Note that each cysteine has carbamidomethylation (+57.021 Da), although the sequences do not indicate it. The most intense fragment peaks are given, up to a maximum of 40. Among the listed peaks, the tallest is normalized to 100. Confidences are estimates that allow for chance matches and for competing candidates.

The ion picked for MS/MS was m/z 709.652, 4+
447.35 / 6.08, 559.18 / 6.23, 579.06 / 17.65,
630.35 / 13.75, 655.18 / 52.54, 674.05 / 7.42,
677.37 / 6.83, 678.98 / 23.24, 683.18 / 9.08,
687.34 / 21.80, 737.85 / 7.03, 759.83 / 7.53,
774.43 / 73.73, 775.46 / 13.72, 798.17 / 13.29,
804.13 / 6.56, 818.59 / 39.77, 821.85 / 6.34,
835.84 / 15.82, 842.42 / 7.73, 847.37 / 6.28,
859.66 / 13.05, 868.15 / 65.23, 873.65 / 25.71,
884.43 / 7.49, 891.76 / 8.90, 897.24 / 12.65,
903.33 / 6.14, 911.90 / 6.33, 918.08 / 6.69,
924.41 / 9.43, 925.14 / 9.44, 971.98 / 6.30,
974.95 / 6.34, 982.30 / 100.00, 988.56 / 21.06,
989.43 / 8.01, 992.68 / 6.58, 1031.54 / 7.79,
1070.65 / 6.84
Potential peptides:
1. IKVPTQIIWGKQDQVLDVSGADILAK	0.90
Matched intensity: 75% | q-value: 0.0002 | Measured neutral mass: 2834.579 Da
Marked peaks:
447.35: b8++
579.06: b15+++
630.35: y6
655.18: b17+++
687.34: y7
774.43: y8
775.46: y8 13C
798.17: b22+++
818.59: b14++
835.84: b23+++
868.15: b15++
873.65: y9 or b24+++
897.24: b25+++
924.41: b16++
971.98: y18++
982.30: b17++
988.56: y10
989.43: y10 13C
1031.54: b18++

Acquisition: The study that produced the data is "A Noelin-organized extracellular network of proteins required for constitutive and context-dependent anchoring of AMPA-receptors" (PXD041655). The study's record names Mus musculus and Rattus norvegicus. Experimental condition: method: Orbitrap Elite, nanoLC-MS/MS, CID top-10, positive; genotype: wild type; treatment: affinity purification with anti-GluA1-4 antibody mix. Digestion enzyme: trypsin. Fragmentation mode: CID. Fragment masses are of low resolution, good to about 0.5 m/z.